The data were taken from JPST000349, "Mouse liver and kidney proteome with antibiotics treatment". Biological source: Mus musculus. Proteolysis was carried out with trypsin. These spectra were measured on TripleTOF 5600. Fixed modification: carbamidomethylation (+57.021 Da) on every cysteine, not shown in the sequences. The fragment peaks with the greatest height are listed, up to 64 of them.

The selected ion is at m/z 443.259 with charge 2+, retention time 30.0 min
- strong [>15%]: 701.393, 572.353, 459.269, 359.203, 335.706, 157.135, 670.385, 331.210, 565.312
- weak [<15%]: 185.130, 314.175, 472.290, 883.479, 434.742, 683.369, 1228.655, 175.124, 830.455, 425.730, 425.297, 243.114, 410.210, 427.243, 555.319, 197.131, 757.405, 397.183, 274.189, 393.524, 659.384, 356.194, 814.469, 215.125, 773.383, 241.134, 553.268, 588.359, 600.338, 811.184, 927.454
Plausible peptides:
1) ALELQGVR (0.99)
Mods: none | Chemical formula: C38H68N12O12 | Calculated monoisotopic mass: 884.5080 Da | Intensity explained: 57% | Bonds covered: 6 of 7 | Protein's organism: Mus musculus | Observed mass: 884.503 Da
Assigned peaks:
  701.393 y6
  572.353 y5
  459.269 y4
  157.135 a2
  331.210 y3
  185.130 b2
  314.175 b3
  434.742 prec-NH3++
  555.319 b5
  274.189 y2
  814.469 y7